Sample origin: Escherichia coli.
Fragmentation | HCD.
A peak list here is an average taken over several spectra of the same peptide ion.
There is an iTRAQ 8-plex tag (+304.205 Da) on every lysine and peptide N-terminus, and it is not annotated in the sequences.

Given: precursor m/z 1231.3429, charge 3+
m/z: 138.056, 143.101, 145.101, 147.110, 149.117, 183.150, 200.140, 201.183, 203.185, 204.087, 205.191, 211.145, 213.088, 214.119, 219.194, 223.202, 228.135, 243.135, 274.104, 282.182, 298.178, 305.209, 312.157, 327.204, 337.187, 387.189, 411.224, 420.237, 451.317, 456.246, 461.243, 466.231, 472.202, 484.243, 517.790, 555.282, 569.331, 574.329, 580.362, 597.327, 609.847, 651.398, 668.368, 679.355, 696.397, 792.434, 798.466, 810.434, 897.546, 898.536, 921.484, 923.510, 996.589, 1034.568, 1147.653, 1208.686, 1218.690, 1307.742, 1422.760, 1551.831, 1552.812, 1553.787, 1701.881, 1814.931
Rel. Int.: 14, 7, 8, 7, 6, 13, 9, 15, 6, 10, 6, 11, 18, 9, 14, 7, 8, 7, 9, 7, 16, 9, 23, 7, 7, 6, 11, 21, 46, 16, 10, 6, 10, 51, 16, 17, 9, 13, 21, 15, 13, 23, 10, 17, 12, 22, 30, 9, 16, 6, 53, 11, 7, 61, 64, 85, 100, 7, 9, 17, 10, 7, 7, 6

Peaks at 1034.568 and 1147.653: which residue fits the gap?
A difference of 113.085 is observed; it matches leucine or isoleucine (L/I), residue mass 113.084.

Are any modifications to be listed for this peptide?
No, there is none to report.

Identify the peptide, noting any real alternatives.
DTGTIEIIAPLSGEIVNIEDVPDVVFAEK, 0.99

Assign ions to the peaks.
451.32 y1; 580.36 y2; 651.40 y3; 798.47 y4; 897.55 y5; 996.59 y6; 1208.69 y8; 1307.74 y9; 1422.76 y10; 1551.83 y11; 420.24 b1; 679.36 b4; 792.43 b5; 921.48 b6; 1034.57 b7; 1147.65 b8; 1218.69 b9; 183.15 PL-CO internal; 200.14 NI-CO internal; 211.15 PL internal; 213.09 PD internal; 214.12 VN internal; 228.14 NI internal; 243.14 IE internal; 274.10 SGE internal; 282.18 IAP internal; 298.18 PLS internal; 312.16 DVP internal; 327.20 IVN internal; 387.19 LSGE internal; 411.22 VPDV internal; 456.25 EIVN internal; 461.24 DVVF internal; 472.20 NIED internal; 484.24 PLSGE internal; 597.33 PLSGEI internal; 305.21 whole tag; 898.54 y5 13C; 1552.81 y11 13C